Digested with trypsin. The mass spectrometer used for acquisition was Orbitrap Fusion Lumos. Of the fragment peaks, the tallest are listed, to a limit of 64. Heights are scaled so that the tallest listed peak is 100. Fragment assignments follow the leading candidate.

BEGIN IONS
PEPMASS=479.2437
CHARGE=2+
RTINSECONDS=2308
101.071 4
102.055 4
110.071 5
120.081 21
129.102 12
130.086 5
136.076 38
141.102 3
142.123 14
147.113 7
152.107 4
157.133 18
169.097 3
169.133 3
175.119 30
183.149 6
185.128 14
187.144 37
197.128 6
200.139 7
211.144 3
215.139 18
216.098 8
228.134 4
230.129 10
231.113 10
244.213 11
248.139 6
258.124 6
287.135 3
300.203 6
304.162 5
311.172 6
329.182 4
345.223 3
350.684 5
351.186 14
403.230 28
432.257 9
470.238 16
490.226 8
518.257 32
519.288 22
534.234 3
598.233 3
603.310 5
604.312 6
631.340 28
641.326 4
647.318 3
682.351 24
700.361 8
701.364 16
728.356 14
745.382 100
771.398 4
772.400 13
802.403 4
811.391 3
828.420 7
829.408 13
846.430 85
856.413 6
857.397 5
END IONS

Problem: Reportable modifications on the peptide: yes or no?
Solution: No reportable modification.

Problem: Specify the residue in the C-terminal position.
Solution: It is arginine (R).

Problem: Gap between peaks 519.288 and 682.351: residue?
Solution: The observed gap, 163.063, agrees with the residue mass of tyrosine (Y), 163.063.

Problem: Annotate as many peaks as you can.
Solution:
175.12: y1
345.22: y3
432.26: y4
519.29: y5
682.35: y6
258.12: b2-H2O
101.07: a1
248.14: a2
470.24: prec-H2O 2+
120.08: immonium F
136.08: immonium Y

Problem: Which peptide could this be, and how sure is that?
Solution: QFYSSAVR, 0.99
Likely co-fragmented peptide: AIAPIAEDR [z=2] - b2 185.13, y4 490.23, y5 603.31, y6 700.36, y7 771.40